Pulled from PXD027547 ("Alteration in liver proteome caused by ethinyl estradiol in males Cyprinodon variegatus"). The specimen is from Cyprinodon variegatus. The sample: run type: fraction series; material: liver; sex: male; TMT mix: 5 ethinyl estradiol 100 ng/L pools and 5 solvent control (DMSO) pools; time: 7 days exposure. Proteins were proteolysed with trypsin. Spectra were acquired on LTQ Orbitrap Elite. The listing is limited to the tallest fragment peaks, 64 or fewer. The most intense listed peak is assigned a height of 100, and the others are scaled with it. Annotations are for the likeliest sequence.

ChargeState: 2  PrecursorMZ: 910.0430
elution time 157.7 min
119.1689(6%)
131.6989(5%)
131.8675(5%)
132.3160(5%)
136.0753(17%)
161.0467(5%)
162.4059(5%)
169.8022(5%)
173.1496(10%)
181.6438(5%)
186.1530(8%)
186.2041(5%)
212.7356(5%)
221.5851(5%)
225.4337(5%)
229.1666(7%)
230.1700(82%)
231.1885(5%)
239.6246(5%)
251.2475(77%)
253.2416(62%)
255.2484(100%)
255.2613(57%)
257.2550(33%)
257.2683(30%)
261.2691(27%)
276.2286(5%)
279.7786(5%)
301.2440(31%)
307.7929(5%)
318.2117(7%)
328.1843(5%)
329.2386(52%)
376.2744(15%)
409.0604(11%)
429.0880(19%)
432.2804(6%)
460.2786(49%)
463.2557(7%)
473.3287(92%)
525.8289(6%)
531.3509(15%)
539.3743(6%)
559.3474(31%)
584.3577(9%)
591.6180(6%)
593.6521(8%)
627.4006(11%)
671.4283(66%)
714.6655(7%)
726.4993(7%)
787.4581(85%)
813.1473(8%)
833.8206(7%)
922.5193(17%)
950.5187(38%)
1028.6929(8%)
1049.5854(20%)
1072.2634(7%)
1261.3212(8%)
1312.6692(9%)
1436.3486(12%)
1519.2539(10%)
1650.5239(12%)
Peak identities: {"y_2": 473.3287, "b_5": 787.4581, "cleaved tag": 230.1700, "y_4": 671.4283, "b_1": 329.2386, "b_2": 460.2786, "b_6": 950.5187, "b_3": 559.3474, "a_1": 301.2440, "b_7": 1049.5854, "imm. Y": 136.0753, "a_3": 531.3509, "y_1": 376.2744, "a_2": 432.2804, "internal VLD": 328.1843}
Best candidate: (tmt)-VMVLDYVVPTPK(tmt)
Match confidence: almost certain, 99%
Alternative assignments: none close
Modifications: a TMT 6/10/11-plex tag on the N-terminus and a TMT 6/10/11-plex tag on K12
Error: -0.9 ppm
Share of listed intensity explained: 46%
Protein's organism: Cyprinodon variegatus
Precursor neutral mass: 1818.071 Da
Residues whose order the peaks leave open: L4-D5, P9-T10